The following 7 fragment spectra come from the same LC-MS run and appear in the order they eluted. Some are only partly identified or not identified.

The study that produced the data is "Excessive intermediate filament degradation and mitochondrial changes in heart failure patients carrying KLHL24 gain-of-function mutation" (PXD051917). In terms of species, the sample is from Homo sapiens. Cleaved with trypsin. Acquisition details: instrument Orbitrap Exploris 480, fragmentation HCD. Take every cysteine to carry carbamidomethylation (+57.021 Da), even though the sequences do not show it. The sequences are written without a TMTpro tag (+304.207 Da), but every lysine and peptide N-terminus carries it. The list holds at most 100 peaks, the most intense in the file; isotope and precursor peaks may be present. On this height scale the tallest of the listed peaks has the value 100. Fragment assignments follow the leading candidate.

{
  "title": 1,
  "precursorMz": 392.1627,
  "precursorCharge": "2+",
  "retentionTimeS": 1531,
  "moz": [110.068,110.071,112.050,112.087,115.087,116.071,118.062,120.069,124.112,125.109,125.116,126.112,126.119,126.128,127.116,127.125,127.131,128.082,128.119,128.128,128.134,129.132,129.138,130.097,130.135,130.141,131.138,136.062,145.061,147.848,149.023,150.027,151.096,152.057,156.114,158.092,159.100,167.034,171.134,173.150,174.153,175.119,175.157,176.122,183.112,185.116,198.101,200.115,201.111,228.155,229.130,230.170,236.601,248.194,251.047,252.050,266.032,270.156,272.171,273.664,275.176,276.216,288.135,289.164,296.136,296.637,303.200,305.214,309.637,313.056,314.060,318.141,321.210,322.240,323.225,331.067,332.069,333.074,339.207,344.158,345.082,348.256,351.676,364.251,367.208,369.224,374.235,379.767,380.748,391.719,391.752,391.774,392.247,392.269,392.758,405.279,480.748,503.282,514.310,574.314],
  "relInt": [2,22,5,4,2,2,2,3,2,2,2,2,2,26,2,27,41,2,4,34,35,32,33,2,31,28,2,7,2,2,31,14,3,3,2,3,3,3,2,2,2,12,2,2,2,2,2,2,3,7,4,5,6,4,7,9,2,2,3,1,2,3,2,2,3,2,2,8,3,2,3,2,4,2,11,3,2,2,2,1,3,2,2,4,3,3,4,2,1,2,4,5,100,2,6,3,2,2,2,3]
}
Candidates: unidentified
Observed mass: 782.311 Da

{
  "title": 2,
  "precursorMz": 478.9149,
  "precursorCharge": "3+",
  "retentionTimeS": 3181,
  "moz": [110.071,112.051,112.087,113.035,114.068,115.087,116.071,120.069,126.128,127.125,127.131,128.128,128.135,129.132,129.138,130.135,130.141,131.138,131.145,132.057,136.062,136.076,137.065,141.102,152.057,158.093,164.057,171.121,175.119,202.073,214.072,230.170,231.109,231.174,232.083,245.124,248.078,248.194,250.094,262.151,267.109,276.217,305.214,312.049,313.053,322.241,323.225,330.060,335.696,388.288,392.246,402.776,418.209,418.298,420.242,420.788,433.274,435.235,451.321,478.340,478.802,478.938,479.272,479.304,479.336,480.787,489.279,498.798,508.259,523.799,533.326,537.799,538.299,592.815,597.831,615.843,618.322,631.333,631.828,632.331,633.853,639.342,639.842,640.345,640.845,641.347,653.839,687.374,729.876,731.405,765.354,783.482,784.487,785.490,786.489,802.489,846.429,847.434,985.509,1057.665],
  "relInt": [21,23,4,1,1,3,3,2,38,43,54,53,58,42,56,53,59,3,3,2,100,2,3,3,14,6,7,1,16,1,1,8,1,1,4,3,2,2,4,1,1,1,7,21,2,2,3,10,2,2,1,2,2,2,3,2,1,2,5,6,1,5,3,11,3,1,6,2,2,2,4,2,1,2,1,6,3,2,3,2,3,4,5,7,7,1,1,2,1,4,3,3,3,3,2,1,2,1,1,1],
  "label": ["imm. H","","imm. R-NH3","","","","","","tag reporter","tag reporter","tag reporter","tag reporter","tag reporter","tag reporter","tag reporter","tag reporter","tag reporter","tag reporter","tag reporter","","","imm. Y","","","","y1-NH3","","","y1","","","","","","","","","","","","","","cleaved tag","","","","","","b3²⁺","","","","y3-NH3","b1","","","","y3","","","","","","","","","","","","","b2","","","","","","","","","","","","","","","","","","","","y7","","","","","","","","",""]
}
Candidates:
1. LDHGSGEPYR, probability 0.40
2. none of these, probability 0.60
Observed mass: 1433.723 Da

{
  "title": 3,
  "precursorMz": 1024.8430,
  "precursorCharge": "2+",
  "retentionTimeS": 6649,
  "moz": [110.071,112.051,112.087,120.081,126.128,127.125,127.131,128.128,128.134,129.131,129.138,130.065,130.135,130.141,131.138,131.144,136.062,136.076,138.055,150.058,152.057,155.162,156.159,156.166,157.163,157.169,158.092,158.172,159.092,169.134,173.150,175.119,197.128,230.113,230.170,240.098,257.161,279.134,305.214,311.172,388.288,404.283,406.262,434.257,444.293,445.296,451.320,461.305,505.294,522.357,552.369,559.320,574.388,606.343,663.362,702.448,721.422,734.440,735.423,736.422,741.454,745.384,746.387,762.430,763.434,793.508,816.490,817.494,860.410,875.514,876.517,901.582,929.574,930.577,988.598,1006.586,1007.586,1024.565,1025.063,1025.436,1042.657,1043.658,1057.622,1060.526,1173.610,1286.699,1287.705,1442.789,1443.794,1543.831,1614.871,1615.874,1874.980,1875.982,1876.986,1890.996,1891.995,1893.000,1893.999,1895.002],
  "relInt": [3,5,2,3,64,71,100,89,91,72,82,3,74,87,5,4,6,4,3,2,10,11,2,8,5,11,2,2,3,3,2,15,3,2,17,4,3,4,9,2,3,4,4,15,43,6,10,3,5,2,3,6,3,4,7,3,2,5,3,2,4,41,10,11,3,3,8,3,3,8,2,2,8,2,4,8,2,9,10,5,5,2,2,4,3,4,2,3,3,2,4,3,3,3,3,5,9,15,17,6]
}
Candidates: unknown
Observed mass: 2047.671 Da

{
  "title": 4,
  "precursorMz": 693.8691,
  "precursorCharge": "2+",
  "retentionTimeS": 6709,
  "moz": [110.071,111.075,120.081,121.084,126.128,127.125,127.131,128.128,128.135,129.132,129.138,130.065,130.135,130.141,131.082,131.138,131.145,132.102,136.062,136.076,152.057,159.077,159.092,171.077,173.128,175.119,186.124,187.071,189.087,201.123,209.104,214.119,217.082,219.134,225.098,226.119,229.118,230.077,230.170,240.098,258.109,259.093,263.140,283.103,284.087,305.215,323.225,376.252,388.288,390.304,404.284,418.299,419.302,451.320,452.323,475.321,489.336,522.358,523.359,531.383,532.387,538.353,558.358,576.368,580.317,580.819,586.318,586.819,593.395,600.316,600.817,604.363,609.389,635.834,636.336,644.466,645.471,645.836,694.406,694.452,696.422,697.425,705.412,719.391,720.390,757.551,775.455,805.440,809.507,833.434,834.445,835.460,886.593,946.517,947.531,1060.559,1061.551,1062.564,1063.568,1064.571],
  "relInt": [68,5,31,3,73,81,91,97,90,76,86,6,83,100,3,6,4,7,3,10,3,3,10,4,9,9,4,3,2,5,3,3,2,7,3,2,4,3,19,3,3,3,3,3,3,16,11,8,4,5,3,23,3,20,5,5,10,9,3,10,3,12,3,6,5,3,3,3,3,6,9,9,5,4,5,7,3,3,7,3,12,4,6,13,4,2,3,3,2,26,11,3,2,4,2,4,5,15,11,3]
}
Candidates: no confident match
Observed mass: 1385.724 Da

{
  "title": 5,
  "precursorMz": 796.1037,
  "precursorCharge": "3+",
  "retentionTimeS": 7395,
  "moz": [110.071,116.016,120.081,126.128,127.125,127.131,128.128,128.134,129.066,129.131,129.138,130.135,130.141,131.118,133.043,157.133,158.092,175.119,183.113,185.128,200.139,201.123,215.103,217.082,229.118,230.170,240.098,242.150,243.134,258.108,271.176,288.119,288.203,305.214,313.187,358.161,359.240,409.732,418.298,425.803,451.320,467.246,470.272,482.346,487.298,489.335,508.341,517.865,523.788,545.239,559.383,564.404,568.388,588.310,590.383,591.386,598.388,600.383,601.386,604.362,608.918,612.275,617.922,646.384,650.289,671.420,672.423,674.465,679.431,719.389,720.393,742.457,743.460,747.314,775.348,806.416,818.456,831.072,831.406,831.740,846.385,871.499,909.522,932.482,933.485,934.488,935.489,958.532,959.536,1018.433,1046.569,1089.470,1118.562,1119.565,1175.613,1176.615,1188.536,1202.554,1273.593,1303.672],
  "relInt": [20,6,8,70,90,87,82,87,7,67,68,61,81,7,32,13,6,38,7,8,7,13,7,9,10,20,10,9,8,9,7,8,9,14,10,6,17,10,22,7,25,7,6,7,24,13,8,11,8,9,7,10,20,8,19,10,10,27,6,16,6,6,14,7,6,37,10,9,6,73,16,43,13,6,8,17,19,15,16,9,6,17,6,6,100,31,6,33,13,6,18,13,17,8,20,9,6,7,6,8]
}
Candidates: none found
Observed mass: 2385.289 Da
Seems to contain ions of: LADDVDLEQVANETHGHVGADLAALCSEAALQAIR [z=5] - y1 175.119, y2 288.203, y3 359.240, y4 487.298, b2 489.335, y5 600.383, b3 604.362, y6 671.420, b4 719.389, y7 742.457, b5 818.456, y8 871.499, b6 933.485, y9 958.532, b7 1046.569, y10 1118.562, b8 1175.613, b9 1303.672

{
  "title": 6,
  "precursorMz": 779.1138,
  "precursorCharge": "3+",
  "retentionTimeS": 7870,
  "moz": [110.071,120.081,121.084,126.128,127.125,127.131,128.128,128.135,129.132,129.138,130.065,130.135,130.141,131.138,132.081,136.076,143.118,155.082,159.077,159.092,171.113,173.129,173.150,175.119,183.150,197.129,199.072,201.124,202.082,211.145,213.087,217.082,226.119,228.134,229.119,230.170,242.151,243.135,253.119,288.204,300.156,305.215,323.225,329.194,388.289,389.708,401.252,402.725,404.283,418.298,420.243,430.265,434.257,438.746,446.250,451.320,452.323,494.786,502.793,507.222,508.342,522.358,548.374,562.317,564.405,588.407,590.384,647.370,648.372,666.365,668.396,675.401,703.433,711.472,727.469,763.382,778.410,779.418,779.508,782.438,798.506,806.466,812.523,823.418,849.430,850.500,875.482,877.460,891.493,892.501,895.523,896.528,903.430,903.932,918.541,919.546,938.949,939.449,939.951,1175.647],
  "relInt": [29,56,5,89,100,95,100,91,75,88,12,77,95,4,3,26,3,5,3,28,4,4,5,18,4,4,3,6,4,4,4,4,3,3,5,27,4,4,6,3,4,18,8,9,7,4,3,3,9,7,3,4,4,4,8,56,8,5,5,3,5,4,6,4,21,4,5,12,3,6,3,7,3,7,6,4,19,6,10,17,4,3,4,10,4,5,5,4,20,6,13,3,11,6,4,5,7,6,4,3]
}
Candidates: no reliable match
Observed mass: 2334.320 Da

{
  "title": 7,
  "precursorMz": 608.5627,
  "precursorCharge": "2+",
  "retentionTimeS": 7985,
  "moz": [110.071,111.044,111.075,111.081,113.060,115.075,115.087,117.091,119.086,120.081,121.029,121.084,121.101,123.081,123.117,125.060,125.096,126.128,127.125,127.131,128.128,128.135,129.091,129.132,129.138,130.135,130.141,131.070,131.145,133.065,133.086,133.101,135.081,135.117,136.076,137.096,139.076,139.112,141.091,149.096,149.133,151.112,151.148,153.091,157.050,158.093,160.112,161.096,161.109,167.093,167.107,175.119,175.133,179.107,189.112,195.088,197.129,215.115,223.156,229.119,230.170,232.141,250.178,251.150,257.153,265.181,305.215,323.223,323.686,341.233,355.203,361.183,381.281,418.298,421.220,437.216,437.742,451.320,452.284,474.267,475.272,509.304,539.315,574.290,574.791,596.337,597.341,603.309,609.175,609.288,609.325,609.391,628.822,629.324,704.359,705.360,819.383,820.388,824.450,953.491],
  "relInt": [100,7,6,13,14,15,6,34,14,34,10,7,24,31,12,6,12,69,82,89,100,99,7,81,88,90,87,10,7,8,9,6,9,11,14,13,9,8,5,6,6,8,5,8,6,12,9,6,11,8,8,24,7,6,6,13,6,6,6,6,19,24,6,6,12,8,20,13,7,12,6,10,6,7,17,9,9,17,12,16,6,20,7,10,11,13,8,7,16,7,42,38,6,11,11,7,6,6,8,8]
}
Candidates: no peptide assigned
Observed mass: 1215.111 Da